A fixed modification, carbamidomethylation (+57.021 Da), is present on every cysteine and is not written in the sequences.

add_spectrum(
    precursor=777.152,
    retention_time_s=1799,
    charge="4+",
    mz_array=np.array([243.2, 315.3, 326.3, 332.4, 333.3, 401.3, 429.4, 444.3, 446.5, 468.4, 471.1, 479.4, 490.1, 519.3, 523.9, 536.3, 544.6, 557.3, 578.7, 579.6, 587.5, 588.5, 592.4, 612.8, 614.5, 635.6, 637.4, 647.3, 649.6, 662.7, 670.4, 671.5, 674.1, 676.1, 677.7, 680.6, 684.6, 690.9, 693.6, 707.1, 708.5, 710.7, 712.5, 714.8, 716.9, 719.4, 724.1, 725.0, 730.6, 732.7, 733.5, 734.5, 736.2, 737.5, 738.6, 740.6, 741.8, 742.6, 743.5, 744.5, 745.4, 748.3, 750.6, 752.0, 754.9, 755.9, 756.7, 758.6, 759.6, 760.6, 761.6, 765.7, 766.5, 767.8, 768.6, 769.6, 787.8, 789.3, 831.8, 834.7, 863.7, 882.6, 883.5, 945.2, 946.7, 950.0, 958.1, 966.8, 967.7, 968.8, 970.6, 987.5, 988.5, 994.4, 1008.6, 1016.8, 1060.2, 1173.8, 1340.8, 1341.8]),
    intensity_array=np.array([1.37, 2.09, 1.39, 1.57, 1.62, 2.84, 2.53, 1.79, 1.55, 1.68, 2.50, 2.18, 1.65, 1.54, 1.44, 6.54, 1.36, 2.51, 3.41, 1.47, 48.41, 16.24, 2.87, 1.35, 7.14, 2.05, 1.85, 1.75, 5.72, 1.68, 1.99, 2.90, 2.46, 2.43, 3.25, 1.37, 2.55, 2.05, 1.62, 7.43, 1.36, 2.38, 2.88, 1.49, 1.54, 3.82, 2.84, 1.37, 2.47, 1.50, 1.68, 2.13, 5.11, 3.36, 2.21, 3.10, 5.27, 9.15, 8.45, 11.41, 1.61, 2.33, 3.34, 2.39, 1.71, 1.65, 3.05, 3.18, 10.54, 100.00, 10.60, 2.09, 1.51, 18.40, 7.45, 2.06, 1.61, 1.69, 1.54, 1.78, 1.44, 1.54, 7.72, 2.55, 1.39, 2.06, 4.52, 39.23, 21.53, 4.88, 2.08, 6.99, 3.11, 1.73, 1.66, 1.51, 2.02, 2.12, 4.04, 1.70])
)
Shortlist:
- KQELDSSQAPQQPGKPPDPGRPPQHGLSK picked at isotope +1, 45%
- KQELDSSQAPQ(+0.98)QPGKPPDPGRPPQHGLSK, 10%
- KQELDSSQAPQQ(+0.98)PGKPPDPGRPPQHGLSK, 5%
Precursor neutral mass: 3104.579 Da (M+1 peak)
Explained peaks for the leading candidate: [(587.5, "y11++"), (614.5, "b5"), (760.6, "a7"), (966.8, "b18++"), (970.6, "b9-NH3"), (987.5, "b9"), (988.5, "b9 13C"), (1173.8, "y11"), (1340.8, "b12"), (1341.8, "b12 13C")]

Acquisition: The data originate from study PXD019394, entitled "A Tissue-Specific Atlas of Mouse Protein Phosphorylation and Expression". The sample material stems from Mus musculus. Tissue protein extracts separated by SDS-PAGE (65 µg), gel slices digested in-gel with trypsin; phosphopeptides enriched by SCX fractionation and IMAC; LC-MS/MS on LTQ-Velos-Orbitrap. Experimental condition: run type: fraction series; material: brain; extract: whole proteome, in-gel tryptic digest; fraction: 2. The digest was prepared with trypsin. Fragmentation type: CID. MS2 resolution: low (0.5 m/z tolerance).